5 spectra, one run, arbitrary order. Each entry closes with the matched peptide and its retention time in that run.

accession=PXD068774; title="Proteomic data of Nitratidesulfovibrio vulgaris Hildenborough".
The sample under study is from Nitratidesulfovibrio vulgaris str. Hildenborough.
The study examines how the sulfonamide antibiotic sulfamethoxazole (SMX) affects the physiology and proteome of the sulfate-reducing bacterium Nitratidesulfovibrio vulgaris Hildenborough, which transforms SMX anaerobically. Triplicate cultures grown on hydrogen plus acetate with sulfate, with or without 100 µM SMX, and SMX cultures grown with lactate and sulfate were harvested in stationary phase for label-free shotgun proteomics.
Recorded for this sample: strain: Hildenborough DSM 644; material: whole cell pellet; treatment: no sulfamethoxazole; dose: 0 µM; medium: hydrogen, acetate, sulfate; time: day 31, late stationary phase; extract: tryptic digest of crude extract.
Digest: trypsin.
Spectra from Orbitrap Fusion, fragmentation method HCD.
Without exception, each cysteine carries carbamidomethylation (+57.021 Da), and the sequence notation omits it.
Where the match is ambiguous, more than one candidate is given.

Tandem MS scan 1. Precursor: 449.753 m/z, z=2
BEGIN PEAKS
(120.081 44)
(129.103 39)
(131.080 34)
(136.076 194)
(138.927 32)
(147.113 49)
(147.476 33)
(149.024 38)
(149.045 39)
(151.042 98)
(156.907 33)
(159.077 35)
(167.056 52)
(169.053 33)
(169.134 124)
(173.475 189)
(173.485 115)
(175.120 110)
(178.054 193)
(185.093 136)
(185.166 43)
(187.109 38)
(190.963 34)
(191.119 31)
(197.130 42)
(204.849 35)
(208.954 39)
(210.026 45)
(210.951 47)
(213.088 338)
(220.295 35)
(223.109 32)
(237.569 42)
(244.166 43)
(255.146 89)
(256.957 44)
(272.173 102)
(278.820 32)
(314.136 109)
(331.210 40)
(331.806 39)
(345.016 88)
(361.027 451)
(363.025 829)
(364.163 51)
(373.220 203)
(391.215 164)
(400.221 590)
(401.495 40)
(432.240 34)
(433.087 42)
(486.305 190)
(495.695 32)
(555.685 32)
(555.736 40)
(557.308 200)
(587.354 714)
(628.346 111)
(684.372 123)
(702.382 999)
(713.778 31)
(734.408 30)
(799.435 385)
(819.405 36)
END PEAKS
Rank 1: VPDTLTPR
Estimated confidence: very high
Fragment matches:
  169.134 a2
  175.120 y1
  185.093 internal PD-CO
  197.130 b2
  213.088 internal PD
  255.146 y2-NH3
  272.173 y2
  314.136 internal PDT
  373.220 y3
  391.215 y7-H2O^2
  400.221 y7^2
  486.305 y4
  587.354 y5
  684.372 y6-H2O
  702.382 y6
  799.435 y7
Eluted at 26.2 min

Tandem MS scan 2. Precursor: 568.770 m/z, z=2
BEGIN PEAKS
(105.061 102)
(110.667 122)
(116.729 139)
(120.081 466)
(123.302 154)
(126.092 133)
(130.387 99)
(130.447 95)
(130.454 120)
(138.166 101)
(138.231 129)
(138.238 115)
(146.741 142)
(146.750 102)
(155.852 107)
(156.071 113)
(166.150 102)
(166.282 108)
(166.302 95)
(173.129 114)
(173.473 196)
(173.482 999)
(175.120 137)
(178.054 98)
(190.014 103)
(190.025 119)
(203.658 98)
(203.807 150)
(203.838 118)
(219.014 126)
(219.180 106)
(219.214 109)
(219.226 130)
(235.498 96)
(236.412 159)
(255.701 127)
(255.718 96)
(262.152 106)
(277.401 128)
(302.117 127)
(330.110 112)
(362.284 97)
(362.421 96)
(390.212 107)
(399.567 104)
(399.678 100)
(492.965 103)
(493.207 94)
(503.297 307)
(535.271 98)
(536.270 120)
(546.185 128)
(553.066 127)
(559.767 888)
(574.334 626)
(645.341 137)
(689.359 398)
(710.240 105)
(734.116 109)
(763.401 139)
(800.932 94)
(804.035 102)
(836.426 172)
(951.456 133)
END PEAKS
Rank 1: QGDFDALQSR
Estimated confidence: very high
Fragment matches:
  120.081 imm F
  175.120 y1
  262.152 y2
  390.212 y3
  503.297 y4
  546.185 b5-NH3
  559.767 precursor-H2O^2
  574.334 y5
  689.359 y6
  836.426 y7
  951.456 y8
Eluted at 37.2 min

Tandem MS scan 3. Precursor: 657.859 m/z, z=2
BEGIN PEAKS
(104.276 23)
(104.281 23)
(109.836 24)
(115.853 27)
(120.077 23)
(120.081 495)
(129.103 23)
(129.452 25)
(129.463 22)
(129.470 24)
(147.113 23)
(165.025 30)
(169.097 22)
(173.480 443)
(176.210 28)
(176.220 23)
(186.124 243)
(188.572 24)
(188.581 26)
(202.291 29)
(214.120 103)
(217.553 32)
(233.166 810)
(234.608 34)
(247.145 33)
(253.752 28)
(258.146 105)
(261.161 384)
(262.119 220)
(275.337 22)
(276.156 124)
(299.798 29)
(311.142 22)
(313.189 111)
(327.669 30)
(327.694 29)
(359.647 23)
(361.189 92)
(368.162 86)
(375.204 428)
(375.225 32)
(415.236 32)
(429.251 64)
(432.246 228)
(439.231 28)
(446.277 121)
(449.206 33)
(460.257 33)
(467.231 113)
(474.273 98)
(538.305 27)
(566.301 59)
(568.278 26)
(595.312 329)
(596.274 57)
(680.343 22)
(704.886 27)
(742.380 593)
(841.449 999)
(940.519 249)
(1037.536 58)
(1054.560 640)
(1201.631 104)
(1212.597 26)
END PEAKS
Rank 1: LFNVVFYGVEK
Estimated confidence: very high
Fragment matches:
  120.081 imm F
  129.103 y1-H2O
  147.113 y1
  186.124 internal NV-CO
  214.120 internal NV
  233.166 a2
  247.145 internal VF
  258.146 y2-H2O
  261.161 b2
  262.119 internal FN
  276.156 y2
  311.142 internal FY
  313.189 internal NVV
  361.189 internal FNV
  368.162 internal FYG
  375.204 b3
  375.225 y3
  432.246 y4
  446.277 a4
  449.206 internal YGVE
  460.257 internal FNVV
  467.231 internal VFYG
  474.273 b4
  595.312 y5
  742.380 y6
  841.449 y7
  940.519 y8
  1037.536 y9-NH3
  1054.560 y9
  1201.631 y10
Eluted at 107.6 min

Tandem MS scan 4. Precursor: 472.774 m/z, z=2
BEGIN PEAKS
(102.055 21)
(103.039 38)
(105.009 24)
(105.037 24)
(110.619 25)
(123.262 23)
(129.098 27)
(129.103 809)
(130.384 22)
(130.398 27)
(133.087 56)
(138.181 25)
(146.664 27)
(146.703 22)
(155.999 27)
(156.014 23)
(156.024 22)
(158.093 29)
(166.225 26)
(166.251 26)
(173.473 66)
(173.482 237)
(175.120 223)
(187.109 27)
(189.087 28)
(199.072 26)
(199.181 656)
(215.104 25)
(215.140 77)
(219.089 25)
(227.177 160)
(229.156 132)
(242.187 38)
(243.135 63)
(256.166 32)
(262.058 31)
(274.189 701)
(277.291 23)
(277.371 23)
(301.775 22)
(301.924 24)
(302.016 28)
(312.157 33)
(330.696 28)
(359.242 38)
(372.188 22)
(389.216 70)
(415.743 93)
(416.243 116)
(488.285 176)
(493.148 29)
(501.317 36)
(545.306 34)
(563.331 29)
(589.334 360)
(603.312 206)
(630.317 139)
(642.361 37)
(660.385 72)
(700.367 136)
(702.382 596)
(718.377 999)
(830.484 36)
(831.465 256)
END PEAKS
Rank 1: LLESLDVR
Estimated confidence: very high
Fragment matches:
  102.055 imm E
  158.093 y1-NH3
  175.120 y1
  187.109 internal DV-CO
  199.181 a2
  215.104 internal DV
  215.140 internal LE-CO
  227.177 b2
  243.135 internal LE
  274.189 y2
  372.188 y3-NH3
  389.216 y3
  589.334 y5
  700.367 y6-H2O
  718.377 y6
  831.465 y7
Likely co-fragmented peptide: IKVDEAIR, 2+, precursor 472.28. Ions: b2 242.187, y3 359.242, y4 488.285, y5 603.312, y6 702.382
Eluted at 48.1 min

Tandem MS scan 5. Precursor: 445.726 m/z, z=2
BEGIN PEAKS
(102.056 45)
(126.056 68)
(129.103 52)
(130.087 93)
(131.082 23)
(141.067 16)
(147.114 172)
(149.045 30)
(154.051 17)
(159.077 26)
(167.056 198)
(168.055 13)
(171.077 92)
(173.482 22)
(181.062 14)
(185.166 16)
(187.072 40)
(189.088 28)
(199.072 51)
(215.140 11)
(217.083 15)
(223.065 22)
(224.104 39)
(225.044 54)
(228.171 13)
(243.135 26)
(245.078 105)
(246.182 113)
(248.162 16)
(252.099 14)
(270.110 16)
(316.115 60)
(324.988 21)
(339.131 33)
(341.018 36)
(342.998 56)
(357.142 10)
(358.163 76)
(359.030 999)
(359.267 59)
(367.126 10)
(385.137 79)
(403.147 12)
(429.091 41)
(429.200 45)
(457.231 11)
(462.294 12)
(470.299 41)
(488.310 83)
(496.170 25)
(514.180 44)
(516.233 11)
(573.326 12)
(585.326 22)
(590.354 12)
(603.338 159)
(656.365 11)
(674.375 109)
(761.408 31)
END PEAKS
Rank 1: ESADELVK
Estimated confidence: very high
Fragment matches:
  102.056 a1
  129.103 y1-H2O
  130.087 y1-NH3
  147.114 y1
  189.088 a2
  199.072 b2-H2O
  217.083 b2
  228.171 y2-H2O
  246.182 y2
  270.110 b3-H2O
  316.115 internal ADE
  358.163 internal DEL
  359.267 y3
  385.137 b4-H2O
  403.147 b4
  429.200 internal ADEL
  457.231 internal DELV
  470.299 y4-H2O
  488.310 y4
  514.180 b5-H2O
  585.326 y5-H2O
  603.338 y5
  656.365 y6-H2O
  674.375 y6
  761.408 y7
Eluted at 19.9 min